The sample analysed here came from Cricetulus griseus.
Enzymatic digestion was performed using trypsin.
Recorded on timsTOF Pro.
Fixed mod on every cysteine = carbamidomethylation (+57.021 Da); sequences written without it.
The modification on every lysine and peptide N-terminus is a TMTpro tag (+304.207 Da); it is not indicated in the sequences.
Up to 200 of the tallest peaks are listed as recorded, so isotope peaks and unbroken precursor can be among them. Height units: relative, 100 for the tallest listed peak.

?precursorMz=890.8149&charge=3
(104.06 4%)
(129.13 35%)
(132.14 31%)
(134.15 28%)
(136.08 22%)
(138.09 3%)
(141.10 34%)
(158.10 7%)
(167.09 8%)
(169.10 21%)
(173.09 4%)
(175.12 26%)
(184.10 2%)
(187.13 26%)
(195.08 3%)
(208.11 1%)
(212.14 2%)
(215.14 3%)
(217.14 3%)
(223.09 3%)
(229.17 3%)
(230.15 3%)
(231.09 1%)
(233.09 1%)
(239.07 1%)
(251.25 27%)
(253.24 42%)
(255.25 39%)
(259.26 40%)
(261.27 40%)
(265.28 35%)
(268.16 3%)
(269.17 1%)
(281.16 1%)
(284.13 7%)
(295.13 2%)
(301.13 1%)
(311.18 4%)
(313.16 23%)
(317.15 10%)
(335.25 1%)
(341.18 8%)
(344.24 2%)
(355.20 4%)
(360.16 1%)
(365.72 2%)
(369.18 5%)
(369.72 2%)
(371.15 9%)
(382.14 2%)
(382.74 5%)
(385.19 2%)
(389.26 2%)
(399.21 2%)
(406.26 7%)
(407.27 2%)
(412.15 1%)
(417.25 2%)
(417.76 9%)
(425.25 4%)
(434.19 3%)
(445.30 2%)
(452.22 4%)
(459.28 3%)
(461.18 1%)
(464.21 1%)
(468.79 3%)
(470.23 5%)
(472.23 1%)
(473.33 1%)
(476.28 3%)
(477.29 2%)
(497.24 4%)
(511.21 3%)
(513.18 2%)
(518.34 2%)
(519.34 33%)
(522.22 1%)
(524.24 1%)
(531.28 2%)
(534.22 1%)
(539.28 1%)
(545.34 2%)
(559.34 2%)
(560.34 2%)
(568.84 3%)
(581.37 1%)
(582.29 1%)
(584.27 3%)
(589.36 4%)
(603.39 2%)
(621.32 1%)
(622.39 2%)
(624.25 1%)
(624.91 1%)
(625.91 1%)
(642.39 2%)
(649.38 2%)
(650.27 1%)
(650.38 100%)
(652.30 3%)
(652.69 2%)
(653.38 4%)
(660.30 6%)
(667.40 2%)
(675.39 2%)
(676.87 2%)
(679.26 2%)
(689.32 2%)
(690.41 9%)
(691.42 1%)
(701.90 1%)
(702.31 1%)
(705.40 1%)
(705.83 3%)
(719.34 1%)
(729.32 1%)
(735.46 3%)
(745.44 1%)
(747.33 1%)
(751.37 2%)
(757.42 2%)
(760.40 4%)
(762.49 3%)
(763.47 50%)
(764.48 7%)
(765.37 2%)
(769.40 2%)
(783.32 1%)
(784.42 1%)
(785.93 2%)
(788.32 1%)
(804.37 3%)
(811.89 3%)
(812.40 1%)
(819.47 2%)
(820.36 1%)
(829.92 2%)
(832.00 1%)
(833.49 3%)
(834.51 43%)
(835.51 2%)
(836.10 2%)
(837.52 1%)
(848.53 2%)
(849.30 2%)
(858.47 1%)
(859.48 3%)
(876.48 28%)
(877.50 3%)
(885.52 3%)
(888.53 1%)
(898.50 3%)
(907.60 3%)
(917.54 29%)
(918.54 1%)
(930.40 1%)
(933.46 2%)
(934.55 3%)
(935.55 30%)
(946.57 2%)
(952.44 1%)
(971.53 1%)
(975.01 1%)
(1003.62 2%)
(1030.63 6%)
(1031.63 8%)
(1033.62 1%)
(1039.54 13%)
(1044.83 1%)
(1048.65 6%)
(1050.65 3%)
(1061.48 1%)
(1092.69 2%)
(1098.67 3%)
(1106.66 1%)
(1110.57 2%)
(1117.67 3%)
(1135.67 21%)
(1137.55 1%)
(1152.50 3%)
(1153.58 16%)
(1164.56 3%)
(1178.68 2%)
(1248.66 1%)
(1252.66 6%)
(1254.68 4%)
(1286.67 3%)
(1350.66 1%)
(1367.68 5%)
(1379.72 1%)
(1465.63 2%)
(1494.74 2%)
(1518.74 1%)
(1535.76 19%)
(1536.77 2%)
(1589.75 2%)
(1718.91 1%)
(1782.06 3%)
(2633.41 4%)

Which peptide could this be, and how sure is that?
TIMIATISPADVNYGETLSTLR (secure, 99%)

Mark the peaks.
104.06 imm. M, 129.13 reporter, 132.14 reporter, 134.15 reporter, 136.08 imm. Y, 173.09 internal AT, 175.12 y1, 371.15 internal SPAD, 389.26 y3, 406.26 b1, 407.27 b1 M+1, 476.28 y4, 497.24 internal PADVN, 519.34 b2, 589.36 y5, 622.39 a3, 650.38 b3, 660.30 internal PADVNY, 690.41 y6, 691.42 y6 M+1, 763.47 b4, 764.48 b4 M+1, 811.89 y15^2+, 812.40 y15^2+ M+1, 819.47 y7, 834.51 b5, 835.51 b5 M+1, 858.47 y8-H2O, 876.48 y8, 917.54 b6-H2O, 918.54 b6-H2O M+1, 935.55 b6, 1030.63 b7-H2O, 1039.54 y9, 1048.65 b7, 1117.67 b8-H2O, 1135.67 b8, 1153.58 y10, 1252.66 y11, 1350.66 y12-NH3, 1367.68 y12, 1518.74 y14-NH3, 1535.76 y14, 1536.77 y14 M+1

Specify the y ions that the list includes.
y1, y3, y4, y5, y6, y7, y8, y9, y10, y11, y12, y14 and y15.

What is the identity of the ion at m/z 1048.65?
The peak at m/z 1048.65 is b7: the first 7 residues (TIMIATI), charge 1+.

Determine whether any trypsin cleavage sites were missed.
It has none.

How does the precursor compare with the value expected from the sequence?
theoretical_mz=890.8163; error=-1.6 ppm.